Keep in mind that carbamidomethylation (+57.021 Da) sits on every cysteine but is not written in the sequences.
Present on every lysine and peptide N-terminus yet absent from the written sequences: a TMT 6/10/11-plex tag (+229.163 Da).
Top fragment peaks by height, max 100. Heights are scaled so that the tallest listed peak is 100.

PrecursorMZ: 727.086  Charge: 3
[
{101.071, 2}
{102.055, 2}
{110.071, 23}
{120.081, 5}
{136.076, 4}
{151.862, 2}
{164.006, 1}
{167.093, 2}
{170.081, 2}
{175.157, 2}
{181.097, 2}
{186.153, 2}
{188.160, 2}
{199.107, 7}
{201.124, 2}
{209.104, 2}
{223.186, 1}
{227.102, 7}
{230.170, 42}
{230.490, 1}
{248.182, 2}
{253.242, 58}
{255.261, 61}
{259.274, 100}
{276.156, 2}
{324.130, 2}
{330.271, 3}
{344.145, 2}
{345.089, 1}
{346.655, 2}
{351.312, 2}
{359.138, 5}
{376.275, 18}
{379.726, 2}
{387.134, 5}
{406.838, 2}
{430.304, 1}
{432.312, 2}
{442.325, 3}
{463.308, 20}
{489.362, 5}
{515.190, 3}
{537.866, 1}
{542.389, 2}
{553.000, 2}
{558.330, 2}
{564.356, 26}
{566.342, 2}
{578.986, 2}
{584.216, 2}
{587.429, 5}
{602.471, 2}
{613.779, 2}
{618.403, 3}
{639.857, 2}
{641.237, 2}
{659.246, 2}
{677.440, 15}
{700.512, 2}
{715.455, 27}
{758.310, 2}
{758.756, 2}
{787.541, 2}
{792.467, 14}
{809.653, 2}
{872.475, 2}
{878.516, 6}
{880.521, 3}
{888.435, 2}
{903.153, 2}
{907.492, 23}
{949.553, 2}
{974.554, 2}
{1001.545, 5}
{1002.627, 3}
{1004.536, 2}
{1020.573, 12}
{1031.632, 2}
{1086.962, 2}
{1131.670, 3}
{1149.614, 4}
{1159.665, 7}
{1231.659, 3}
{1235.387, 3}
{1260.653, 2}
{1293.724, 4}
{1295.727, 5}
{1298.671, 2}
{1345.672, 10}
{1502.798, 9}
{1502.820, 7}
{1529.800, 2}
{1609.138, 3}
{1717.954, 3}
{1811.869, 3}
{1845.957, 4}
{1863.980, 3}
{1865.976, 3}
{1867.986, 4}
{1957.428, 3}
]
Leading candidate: KISNEELDDLTSK (99%)
Modifications: only the fixed ones | Chemical formula: C86[13C]12H166N19[15N]3O32 | Calculated monoisotopic mass: 2178.2352 Da | Backbone bonds with an ion: 11 of 12 | Measured neutral mass: 2178.236 Da
Annotation: 102.055 is imm E; 230.170 is cleaved tag; 344.145 is int LDD; 376.275 is y1; 463.308 is y2; 564.356 is y3; 587.429 is b1; 677.440 is y4; 700.512 is b2; 787.541 is b3; 792.467 is y5; 907.492 is y6; 1020.573 is y7; 1131.670 is a6; 1149.614 is y8; 1159.665 is b6; 1260.653 is y9-H2O; 1502.820 is b9

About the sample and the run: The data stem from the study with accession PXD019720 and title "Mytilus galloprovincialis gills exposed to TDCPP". Sample origin: Mytilus galloprovincialis. The sample: run type: fraction series; material: gills; mixed conditions: control, solvent control (acetone) and TDCPP 10 µg/L at 7 and 28 days; extract: high pH reversed-phase peptide fraction; fraction: fraction 4. Digest: trypsin. Data were collected on LTQ Orbitrap Elite.